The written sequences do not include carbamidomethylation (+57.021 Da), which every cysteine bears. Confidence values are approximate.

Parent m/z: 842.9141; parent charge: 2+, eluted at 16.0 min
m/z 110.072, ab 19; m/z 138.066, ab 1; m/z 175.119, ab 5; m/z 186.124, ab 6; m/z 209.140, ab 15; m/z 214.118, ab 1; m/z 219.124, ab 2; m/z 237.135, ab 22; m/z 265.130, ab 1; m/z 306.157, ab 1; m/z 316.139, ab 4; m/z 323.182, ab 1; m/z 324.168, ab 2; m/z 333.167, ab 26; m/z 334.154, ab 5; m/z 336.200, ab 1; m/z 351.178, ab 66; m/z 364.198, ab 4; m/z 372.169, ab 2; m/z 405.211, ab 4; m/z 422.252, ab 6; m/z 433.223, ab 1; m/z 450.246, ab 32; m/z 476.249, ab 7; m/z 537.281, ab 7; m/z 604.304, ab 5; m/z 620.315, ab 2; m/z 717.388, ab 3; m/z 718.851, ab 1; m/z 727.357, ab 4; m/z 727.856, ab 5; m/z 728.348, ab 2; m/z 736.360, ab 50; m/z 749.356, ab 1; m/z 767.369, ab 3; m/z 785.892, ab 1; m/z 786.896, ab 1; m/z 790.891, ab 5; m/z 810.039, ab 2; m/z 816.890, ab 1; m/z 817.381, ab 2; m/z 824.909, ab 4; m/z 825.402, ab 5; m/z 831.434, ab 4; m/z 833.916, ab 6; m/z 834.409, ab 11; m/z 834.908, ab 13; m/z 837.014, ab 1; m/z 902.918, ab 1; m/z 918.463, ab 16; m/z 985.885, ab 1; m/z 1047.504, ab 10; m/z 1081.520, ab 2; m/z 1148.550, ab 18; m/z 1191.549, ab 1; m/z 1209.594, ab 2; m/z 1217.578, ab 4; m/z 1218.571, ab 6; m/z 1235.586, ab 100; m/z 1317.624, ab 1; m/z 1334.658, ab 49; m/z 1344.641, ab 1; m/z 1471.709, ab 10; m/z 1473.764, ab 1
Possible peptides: {"NVHVSTESNLQATER": "high, 99%"}
PTMs: none
Chemical formula: C68H113N23O27
Theoretical neutral mass: 1683.8176 Da
Intensity explained: 93%
Taxon: Homo sapiens
Stretches of unproven order: T13-E14
Fragment assignments:
m/z 175.119: y1
m/z 405.211: y3
m/z 476.249: y4
m/z 604.304: y5
m/z 717.388: y6
m/z 831.434: y7
m/z 918.463: y8
m/z 1047.504: y9
m/z 1148.550: y10
m/z 1235.586: y11
m/z 1334.658: y12
m/z 1471.709: y13
m/z 736.360: y13²⁺
m/z 785.892: y14²⁺
m/z 214.118: b2
m/z 351.178: b3
m/z 450.246: b4
m/z 537.281: b5
m/z 767.369: b7
m/z 1081.520: b10
m/z 1209.594: b11
m/z 1217.578: y11-H2O
m/z 1218.571: y11-NH3
m/z 1317.624: y12-NH3
m/z 727.357: y13-H2O²⁺
m/z 727.856: y13-NH3²⁺
m/z 333.167: b3-H2O
m/z 334.154: b3-NH3
m/z 433.223: b4-NH3
m/z 620.315: b6-H2O
m/z 749.356: b7-H2O
m/z 186.124: a2
m/z 323.182: a3
m/z 422.252: a4
m/z 833.916: p-H2O²⁺
m/z 834.409: p-NH3²⁺
m/z 209.140: internal-VH-CO
m/z 237.135: internal-VH
m/z 306.157: internal-HVS-H2O
m/z 324.168: internal-HVS
m/z 336.200: internal-VHV
m/z 110.072: H immonium
m/z 834.908: p-NH3²⁺ isotope

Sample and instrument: Sample source (organism): Homo sapiens. Method used for fragmentation: HCD.